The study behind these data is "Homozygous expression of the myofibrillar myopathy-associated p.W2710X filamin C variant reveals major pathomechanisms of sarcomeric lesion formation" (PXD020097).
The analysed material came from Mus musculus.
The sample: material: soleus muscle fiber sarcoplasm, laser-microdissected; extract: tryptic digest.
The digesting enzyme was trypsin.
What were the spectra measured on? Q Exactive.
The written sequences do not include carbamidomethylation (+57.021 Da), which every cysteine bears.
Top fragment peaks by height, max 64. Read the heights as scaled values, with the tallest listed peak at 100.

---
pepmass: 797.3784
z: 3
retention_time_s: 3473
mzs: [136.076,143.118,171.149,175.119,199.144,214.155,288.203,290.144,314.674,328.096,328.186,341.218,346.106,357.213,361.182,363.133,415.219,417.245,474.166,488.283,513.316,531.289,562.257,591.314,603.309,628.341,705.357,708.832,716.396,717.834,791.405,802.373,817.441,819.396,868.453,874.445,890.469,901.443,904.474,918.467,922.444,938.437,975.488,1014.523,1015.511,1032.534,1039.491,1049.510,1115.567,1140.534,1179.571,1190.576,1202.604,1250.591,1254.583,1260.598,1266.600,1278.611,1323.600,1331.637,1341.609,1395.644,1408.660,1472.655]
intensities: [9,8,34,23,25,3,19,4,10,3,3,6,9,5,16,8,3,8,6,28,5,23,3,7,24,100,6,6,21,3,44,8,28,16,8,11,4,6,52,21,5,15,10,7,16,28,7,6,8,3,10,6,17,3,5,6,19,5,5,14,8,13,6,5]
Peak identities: 175.12: y(1) +R, 290.14: y(2) +D, 361.18: y(3) +A, 531.29: y(5) +GI, 628.34: y(6) +P, 314.67: y(6)^2+, 791.41: y(7) +Y, 938.44: y(8) +M(+15.99), 1039.49: y(9) +T, 1140.53: y(10) +T, 1254.58: y(12) +GG, 1341.61: y(13) +S, 1472.66: y(14) +M, 357.21: b(3) +KDL, 591.31: b(5) +YA, 705.36: b(6) +N, 819.40: b(7) +N, 918.47: b(8) +V, 1049.51: b(9) +M, 1250.59: b(12) +SGG, 874.45: y(8)-64, 975.49: y(9)-64, 562.26: y(10)-17^2+, 1190.58: y(12)-64, 1323.60: y(13)-18, 1408.66: y(14)-64, 802.37: b(7)-17, 901.44: b(8)-17, 717.83: b(14)-18^2+, 890.47: a(8), 136.08: Y immonium
Best match: KDLYANNVMSGGTTM(+15.99)YPGIADR
Confidence in the match: near certain
Could also be: none
Chemical formula: C101H160N28O35S2
Bond coverage: 16 of 21
Protein match: Actin, alpha skeletal muscle (Acta1, P68134)
Residues: 293-314
Order taken from the database: K1-L3, Y4-A5, G18-I19
Apparently also in the isolation window: VVESM(+15.99)QSTLDAEIR, 2+, precursor 797.40. Ions: 199.14: b(2), 288.20: y(2), 328.19: b(3), 415.22: b(4), 417.25: y(3), 488.28: y(4), 603.31: y(5), 716.40: y(6), 817.44: y(7), 904.47: y(8), 1032.53: y(9), 1179.57: y(10), 1266.60: y(11), 1395.64: y(12)